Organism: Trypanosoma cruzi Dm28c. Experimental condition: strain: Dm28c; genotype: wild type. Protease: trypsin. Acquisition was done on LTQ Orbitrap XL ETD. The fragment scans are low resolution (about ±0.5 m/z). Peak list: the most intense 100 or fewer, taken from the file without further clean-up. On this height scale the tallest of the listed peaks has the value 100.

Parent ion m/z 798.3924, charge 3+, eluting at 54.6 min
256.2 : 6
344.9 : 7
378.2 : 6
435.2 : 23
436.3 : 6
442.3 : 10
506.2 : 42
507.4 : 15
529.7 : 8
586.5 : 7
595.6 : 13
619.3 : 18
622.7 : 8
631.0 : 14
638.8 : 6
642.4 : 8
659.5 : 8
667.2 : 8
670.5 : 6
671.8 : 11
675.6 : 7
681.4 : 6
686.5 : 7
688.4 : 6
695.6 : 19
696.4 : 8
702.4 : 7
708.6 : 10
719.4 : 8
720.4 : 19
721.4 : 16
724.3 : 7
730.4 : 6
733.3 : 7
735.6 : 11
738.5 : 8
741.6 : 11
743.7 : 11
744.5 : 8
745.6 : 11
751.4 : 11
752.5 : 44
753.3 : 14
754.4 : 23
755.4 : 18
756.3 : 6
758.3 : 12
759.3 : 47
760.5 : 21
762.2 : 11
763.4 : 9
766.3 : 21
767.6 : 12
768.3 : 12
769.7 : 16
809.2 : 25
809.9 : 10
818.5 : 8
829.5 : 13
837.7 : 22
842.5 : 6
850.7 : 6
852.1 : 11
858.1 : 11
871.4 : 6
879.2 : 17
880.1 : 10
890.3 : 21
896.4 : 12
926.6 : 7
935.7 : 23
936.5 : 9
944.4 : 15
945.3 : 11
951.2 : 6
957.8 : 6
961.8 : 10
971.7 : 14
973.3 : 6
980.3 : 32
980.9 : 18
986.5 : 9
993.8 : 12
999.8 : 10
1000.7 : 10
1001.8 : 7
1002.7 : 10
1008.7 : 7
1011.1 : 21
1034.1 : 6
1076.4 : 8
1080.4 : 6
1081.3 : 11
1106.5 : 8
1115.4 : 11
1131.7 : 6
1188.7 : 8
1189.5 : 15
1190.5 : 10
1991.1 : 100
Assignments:
378.2: y4
435.2: y5
506.2: y6
619.3: y7
720.4: y8
890.3: y10
659.5: y14 2+
1011.1: y20 2+
1076.4: b10
1189.5: b11
631.0: b12 2+
695.6: b13 2+
752.5: b14 2+
809.2: b15 2+
837.7: b16 2+
944.4: b18 2+
980.3: b19 2+
1008.7: b20 2+
702.4: y8-H2O
986.5: y11-H2O
256.2: b3-H2O
436.3: y5 13C
507.4: y6 13C
1190.5: b11 13C
Proposed sequence: DTGVGMTREELAENLGTIAGSGSK - 99%
Modified residues: none
Theoretical neutral mass: 2392.1540 Da
Precursor error: +0.6 ppm
Share of listed intensity explained: 31%
Bonds covered: 12 of 23
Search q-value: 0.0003
From protein: Heat shock protein (TCDM_01572, V5DQB4)
Order not shown by the fragments: D1-V4, G5-E10, S21-K24